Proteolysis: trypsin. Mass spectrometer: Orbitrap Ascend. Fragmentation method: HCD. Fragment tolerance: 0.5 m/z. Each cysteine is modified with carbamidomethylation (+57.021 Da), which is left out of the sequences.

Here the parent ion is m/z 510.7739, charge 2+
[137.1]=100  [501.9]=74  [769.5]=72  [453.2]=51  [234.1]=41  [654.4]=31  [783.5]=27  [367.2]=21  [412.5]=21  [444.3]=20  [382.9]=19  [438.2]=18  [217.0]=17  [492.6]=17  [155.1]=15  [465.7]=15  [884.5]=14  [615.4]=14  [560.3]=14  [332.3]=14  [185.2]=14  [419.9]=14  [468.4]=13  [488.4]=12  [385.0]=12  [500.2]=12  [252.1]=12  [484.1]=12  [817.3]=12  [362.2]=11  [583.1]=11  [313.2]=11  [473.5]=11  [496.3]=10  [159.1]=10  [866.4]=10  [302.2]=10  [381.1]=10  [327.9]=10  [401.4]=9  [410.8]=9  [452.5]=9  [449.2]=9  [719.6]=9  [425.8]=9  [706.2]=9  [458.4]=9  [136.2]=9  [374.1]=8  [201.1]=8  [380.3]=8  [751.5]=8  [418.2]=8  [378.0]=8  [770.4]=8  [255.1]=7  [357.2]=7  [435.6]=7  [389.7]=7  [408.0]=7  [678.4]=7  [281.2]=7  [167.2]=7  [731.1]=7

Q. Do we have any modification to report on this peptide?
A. Yes, list a heavy SILAC label on K2, a heavy SILAC label on K6 and a heavy SILAC label on K8.

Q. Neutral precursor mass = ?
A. That works out to 1019.533 Da: (m/z − 1.00728) × 2.

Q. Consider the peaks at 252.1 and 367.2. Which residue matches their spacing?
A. Delta = 115.1; match: aspartate (D) (residue mass 115.0).

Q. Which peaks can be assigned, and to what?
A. y1-H2O 137.1; y1 155.1; b2-H2O 234.1; b2 252.1; y2 302.2; y5++ 327.9; b3 367.2; y3 438.2; y7++ 453.2; b4 468.4; prec-H2O++ 501.9; y5 654.4; y6-H2O 751.5; y6 769.5; y6 isotope 770.4; b7 866.4

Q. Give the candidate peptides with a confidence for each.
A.
- DK[Label:13C(6)15N(2)]DTDK[Label:13C(6)15N(2)]FK[Label:13C(6)15N(2)]: 0.99

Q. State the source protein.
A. Eukaryotic translation initiation factor 4H (EIF4H, Q15056), residues 75 to 82.

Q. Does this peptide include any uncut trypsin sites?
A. There are none.

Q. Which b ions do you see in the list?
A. b2, b3, b4 and b7.

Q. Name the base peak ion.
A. The signal at m/z 137.1 is annotated y1-H2O: the last residue (K), charge 1+ after loss of water.